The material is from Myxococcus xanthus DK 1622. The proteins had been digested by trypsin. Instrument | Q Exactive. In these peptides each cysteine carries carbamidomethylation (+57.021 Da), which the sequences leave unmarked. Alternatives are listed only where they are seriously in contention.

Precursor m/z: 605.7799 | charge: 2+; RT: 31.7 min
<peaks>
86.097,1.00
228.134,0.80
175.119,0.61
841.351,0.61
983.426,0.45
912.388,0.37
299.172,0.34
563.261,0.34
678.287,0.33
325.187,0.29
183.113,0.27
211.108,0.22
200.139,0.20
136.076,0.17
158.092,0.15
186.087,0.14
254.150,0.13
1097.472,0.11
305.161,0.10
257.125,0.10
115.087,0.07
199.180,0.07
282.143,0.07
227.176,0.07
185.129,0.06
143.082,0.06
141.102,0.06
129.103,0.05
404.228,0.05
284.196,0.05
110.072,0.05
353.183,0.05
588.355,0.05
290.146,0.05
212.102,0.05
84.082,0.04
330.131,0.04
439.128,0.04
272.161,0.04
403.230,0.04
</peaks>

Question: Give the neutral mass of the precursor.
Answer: Subtract 1.00728 from the m/z and multiply the result by 2: 1209.545 Da.

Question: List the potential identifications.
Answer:
* LNAAYN[+0.9840]CIDR (very high, 99%)

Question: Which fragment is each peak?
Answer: 175.119 [y1], 290.146 [y2], 403.230 [y3], 563.261 [y4], 678.287 [y5], 841.351 [y6], 912.388 [y7], 983.426 [y8], 1097.472 [y9], 228.134 [b2], 299.172 [b3], 158.092 [y1-NH3], 211.108 [b2-NH3], 282.143 [b3-NH3], 353.183 [b4-NH3], 200.139 [a2], 115.087 [internal AA-CO], 143.082 [internal AA], 186.087 [internal NA], 257.125 [internal NAA], 439.128 [internal YN[+0.9840]C], 86.097 [immonium L/I], 136.076 [immonium Y]

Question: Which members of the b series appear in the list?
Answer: b2 and b3.